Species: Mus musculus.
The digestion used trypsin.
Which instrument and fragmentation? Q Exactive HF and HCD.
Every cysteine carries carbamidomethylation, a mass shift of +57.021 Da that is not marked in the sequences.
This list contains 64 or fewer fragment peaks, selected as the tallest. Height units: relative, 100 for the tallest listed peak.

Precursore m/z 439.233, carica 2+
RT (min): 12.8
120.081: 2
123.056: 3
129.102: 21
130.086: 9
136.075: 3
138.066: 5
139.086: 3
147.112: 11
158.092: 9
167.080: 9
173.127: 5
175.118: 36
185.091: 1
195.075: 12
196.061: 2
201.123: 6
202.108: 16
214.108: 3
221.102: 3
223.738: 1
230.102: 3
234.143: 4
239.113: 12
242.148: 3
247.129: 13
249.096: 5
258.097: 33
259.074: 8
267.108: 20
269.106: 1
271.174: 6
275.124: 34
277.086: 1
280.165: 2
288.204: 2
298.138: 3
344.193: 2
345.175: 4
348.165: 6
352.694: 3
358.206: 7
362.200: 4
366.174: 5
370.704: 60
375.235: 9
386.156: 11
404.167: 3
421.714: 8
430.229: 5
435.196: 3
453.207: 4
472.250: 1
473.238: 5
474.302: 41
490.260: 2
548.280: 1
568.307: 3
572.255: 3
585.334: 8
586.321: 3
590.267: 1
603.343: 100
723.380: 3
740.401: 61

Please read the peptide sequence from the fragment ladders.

The precursor at m/z 439.233 with charge 2+ has a neutral mass of 876.451 Da.

y series | from C-terminus | start H2O + H+ (19.018):
y1 175.118: +156.100 = R
y2 288.204: +113.086 = L/I
y3 375.235: +87.031 = S
y4 474.302: +99.067 = V
y5 603.343: +129.041 = E
y6 740.401: +137.058 = H
MH+ minus the last y ion: 137.06 = H

The b ions, taken from the N-terminus, build up from a proton (1.007):
b2 275.124: +274.117 = possibly H + H
b3 404.167: +129.043 = E
b5 590.267: +186.100 = a gap that may be S + V (this step gives no order)
End of the b ladder to MH+ - H2O: 269.18 = a gap that may be L/I + R (this step gives no order)

The match is the peptide HHEVSIR. Its calculated mass is 876.457 Da. Caveat: nothing in these steps tells L from I.

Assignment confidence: near certain, 99%
Fragment assignments:
ion	m/z
y1-17	158.092
internal-SI-28	173.127
y1	175.118
internal-SI	201.123
internal-HE-28	239.113
a2	247.129
internal-HE-18	249.096
internal-HE	267.108
y2-17	271.174
b2	275.124
y2	288.204
internal-HEV-18	348.165
y3-17	358.206
internal-HEV	366.174
y6^2+	370.704
y3	375.235
b3-18	386.156
b3	404.167
prec-18^2+	430.229
internal-HEVS	453.207
y4	474.302
b5-18	572.255
y5-18	585.334
y5-17	586.321
b5	590.267
y5	603.343
y6-17	723.380
y6	740.401